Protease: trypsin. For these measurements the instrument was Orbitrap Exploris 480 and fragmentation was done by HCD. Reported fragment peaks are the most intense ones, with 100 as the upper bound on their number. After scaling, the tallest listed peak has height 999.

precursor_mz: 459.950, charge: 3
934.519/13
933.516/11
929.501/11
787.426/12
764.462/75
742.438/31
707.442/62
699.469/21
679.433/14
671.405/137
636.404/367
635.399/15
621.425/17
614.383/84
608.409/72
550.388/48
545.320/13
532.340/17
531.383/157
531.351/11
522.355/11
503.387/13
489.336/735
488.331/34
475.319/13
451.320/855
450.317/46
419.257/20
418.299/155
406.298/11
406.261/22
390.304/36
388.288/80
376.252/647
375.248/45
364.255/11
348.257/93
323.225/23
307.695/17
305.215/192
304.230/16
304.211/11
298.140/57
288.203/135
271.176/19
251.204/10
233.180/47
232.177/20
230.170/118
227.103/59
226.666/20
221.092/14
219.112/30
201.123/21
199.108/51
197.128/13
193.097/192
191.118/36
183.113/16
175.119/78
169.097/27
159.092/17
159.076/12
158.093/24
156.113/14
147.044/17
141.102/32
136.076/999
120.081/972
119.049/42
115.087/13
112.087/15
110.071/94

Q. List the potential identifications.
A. [TMTpro]-AIFAGYK[TMTpro]
Confidence in the match: secure

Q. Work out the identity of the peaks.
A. y1 +K[TMTpro] 451.320; y2 +Y 614.383; y2++ 307.695; y3 +G 671.405; y4 +A 742.438; b1 +[TMTpro]-A 376.252; b2 +I 489.336; b3 +F 636.404; b4 +A 707.442; b5 +G 764.462; a1 348.257; a3 608.409; internal FA-CO 191.118; internal GY-CO 193.097; internal FA 219.112; internal GY 221.092; Imm-F 120.081; Imm-Y 136.076; tag ion 305.215